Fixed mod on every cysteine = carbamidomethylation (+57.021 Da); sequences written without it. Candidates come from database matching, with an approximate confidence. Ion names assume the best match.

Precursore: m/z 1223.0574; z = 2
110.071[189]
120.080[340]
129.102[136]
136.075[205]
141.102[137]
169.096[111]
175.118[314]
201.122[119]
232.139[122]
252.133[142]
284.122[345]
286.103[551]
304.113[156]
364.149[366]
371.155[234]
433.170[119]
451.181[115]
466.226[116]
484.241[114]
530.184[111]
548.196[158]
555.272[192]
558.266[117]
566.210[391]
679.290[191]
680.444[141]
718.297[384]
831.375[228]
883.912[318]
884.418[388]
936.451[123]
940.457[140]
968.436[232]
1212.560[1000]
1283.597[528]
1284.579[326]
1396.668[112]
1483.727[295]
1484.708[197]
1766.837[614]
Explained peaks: 175.12 is y1+ +R; 232.14 is y2+ +G; 558.27 is y4+ +YY; 718.30 is y5+ +C; 831.38 is y6+ +I; 968.44 is y7+ +H; 1212.56 is y9+ +PF; 1283.60 is y10+ +A; 1396.67 is y11+ +I; 1483.73 is y12+ +S; 1766.84 is y15+ +PAD; 883.91 is y15++; 940.46 is y16++ +L; 304.11 is b3+ +DST; 451.18 is b4+ +F; 566.21 is b5+ +D; 679.29 is b6+ +L; 286.10 is b3-H2O+; 433.17 is b4-H2O+; 548.20 is b5-H2O+; 141.10 is int PA-CO; 169.10 is int PA; 201.12 is int SI; 284.12 is int PAD; 364.15 is int TFD; 371.16 is int PADS; 484.24 is int PADSI; 555.27 is int PADSIA; 110.07 is immonium H; 120.08 is immonium F; 136.08 is immonium Y; 884.42 is y15++ iso1
Best candidate: DSTFDLPADSIAPFHICYYGR, very high
Monoisotopic mass: 2444.1107 Da
Protein: Cap-specific mRNA (nucleoside-2'-O-)-methyltransferase 1 (CMTR1, Q8N1G2)
Location: 778-798
Species: Homo sapiens
Precursor neutral mass: 2444.100 Da

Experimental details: Taxonomy: Homo sapiens. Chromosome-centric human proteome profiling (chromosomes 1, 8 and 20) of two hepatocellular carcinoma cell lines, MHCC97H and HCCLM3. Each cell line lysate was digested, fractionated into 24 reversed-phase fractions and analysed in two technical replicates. The sample: run type: fraction series; strain: HCCLM3; material: cells; health: hepatocellular carcinoma; method: Q Exactive, data-dependent LC-MS/MS. Peptides were fragmented with HCD.